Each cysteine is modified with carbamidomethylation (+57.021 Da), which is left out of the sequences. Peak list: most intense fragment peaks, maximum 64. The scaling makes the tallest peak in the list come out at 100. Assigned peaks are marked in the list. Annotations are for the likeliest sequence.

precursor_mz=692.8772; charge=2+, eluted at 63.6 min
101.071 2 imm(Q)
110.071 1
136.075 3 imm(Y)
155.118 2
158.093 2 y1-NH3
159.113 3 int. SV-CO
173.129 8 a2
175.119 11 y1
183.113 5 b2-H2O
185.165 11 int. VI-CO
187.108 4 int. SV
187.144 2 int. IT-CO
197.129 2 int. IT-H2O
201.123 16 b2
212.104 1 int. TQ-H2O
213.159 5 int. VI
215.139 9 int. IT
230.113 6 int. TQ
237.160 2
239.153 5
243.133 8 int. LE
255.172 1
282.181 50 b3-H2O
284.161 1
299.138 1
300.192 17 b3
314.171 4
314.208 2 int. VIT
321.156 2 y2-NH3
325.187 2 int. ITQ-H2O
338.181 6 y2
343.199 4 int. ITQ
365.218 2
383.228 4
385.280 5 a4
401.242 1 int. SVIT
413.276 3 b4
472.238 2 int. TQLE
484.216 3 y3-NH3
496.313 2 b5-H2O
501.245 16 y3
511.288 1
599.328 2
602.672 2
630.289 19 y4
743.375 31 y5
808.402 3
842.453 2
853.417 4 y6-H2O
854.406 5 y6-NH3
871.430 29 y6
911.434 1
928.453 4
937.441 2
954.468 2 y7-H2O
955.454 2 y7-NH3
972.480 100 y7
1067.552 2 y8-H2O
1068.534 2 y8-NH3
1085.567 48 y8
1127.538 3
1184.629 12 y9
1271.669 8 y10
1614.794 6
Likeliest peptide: LSVITQLEYYR
P(correct): 0.99
Other possibilities: none found
Mods: none
Elemental formula: C64H101N15O19
Cleavages seen: 10 of 10
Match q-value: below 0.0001
Protein: Rieske domain-containing protein (SMACR_07575, A0A8S8ZZE5)
Taxon: Sordaria macrospora
Measured neutral mass: 1383.740 Da

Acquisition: Organism(s): Sordaria macrospora. Recorded for this sample: strain: R19027 (wild type); genotype: wild type; genome: PRJNA391581; material: mycelium; time: 7 days; medium: BMM liquid medium; method: trypsin digestion, pH 8. Digestion enzyme: trypsin.